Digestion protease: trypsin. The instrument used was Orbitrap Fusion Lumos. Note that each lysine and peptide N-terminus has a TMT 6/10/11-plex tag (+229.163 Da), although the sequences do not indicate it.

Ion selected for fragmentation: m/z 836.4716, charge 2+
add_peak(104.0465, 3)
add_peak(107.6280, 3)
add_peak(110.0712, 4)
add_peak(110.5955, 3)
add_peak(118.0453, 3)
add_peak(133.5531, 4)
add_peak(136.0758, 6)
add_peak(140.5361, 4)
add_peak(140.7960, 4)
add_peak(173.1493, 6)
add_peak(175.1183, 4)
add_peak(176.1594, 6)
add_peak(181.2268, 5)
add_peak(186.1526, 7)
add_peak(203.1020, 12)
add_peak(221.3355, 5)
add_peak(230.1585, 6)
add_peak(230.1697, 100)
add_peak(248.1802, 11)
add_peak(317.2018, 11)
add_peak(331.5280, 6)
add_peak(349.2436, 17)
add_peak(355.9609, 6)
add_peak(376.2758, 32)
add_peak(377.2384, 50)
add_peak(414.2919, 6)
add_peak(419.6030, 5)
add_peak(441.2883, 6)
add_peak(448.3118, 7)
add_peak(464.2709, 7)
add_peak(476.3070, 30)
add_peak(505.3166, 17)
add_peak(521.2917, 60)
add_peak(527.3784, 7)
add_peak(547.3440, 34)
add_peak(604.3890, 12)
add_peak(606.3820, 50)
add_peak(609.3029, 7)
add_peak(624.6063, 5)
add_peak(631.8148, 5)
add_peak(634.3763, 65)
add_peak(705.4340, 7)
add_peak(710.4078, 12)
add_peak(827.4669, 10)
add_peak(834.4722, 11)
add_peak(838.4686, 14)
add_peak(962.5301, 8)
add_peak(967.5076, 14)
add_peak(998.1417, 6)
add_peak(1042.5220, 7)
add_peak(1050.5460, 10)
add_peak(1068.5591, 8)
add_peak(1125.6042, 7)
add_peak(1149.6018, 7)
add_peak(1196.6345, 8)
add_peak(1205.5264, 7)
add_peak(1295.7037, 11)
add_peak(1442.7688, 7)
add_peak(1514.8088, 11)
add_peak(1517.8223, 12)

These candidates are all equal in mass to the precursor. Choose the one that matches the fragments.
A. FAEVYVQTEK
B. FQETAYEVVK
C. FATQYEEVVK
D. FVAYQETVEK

D fits best. Matches among the b and y ions: 4 for A, 3 for B, 3 for C and 16 for D.

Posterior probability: 0.99
Peak assignments: y1 at 376.2758 | y2 at 505.3166 | y3 at 604.3890 | y4 at 705.4340 | y5 at 834.4722 | y6 at 962.5301 | y7 at 1125.6042 | y8 at 1196.6345 | y9 at 1295.7037 | b1 at 377.2384 | b2 at 476.3070 | b3 at 547.3440 | b4 at 710.4078 | b5 at 838.4686 | b6 at 967.5076 | b7 at 1068.5591 | b7-18 at 1050.5460 | a1 at 349.2436 | a2 at 448.3118 | precursor-18^2 at 827.4669 | imm. Y at 136.0758 | cleaved tag at 230.1697